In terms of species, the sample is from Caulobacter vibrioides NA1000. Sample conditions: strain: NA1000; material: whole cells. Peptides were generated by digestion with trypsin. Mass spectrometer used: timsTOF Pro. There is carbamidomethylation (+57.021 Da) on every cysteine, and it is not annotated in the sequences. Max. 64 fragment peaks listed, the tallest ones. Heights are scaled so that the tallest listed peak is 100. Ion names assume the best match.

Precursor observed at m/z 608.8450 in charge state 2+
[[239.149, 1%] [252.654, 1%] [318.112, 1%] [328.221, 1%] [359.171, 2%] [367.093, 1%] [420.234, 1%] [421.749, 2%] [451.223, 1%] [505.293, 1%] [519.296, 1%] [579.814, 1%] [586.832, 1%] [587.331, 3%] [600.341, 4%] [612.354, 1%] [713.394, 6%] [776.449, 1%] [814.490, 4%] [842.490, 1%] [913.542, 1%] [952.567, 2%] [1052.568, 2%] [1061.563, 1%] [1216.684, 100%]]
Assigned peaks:
y6: 713.394
b7: 842.490
b7(2+): 421.749
b8: 913.542
y9-NH3: 1052.568
a7: 814.490
p-NH3(2+): 600.341
p: 1216.684
Candidate peptides:
  FTVRPLQAER (prob. 90%)
Formula: C54H89N17O15
Precursor mass error: +2.5 ppm
Bonds covered: 3 of 9
Neutral mass: 1215.675 Da